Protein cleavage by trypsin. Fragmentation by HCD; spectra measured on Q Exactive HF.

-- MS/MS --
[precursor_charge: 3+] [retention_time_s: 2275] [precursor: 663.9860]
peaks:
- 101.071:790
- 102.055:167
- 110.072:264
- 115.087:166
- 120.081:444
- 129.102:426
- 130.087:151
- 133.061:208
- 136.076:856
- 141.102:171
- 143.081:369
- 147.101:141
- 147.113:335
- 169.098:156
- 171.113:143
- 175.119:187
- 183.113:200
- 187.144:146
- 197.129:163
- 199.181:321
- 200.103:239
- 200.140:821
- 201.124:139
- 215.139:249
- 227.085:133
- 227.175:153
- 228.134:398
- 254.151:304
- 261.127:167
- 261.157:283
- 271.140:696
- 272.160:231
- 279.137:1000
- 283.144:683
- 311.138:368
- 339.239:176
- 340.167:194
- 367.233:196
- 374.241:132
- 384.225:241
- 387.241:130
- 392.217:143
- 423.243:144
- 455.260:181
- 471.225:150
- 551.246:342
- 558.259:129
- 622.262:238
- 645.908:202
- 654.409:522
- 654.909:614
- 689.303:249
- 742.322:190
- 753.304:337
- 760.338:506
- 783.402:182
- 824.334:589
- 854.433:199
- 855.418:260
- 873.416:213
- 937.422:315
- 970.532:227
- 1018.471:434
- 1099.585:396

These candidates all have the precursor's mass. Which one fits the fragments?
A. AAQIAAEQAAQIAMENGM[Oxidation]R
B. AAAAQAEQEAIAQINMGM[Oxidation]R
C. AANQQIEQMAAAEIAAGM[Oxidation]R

Best fit: A
Number of matched b and y ions: 11 for A, 2 for B and 3 for C.

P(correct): 0.90
Close rivals: AAQIAAEQAAQIAM[Oxidation]ENGMR, probability 0.05
Peak annotations (first sequence):
- 101.071: Q immonium
- 271.140: b3+
- 824.334: y7+
- 760.338: y7-CH4SO+
- 143.081: b2+
- 753.304: y6+
- 937.422: y8+
- 689.303: y6-CH4SO+
- 384.225: b4+
- 622.262: y5+
- 854.433: b9+
- 175.119: y1+
- 783.402: b8+
- 455.260: b5+
- 102.055: E immonium
- 115.087: a2+